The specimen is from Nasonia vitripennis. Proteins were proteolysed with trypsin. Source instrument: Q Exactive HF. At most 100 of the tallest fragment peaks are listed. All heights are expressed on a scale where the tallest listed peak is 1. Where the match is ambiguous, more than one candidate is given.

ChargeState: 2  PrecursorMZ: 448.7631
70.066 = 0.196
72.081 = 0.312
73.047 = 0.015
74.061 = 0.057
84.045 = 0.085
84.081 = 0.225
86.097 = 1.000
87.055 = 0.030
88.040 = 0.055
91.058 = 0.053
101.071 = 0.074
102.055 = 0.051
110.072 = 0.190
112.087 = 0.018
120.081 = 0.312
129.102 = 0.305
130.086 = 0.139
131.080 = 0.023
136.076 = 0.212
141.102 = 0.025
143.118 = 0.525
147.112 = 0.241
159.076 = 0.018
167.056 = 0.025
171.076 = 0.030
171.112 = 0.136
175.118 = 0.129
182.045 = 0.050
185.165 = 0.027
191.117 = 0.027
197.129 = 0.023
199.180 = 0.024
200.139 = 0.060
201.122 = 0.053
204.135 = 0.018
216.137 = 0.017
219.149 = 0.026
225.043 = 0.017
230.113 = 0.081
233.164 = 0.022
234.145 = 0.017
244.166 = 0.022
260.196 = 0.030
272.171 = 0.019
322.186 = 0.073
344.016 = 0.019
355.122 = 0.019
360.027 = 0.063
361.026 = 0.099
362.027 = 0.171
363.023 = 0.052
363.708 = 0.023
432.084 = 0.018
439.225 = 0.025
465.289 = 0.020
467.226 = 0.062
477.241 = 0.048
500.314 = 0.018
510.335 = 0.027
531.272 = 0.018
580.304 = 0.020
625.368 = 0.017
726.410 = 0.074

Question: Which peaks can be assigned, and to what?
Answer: 147.112 [y1] | 260.196 [y2] | 510.335 [y4] | 625.368 [y5] | 726.410 [y6] | 363.708 [y6 2+] | 171.112 [b2] | 129.102 [y1-H2O] | 130.086 [y1-NH3] | 143.118 [a2] | 244.166 [a3] | 467.226 [LTDH internal] | 74.061 [imm(T)] | 84.081 [imm(K-NH3)] | 86.097 [imm(L/I)] | 88.040 [imm(D)] | 110.072 [imm(H)]

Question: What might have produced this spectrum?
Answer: GLTDHLLK
ID confidence: 0.98

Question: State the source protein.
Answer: EDR1/CTR1/ARMC3-like peptidase-like domain-containing protein (A0A7M7H3Y7), residues 342 to 349 (not unique: other genes encoding it, 6).

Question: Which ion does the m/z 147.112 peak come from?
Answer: The peak at m/z 147.112 is y1: the last residue (K), charge 1+.

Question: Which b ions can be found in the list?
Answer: b2.

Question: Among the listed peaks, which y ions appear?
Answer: y1, y2, y4, y5 and y6.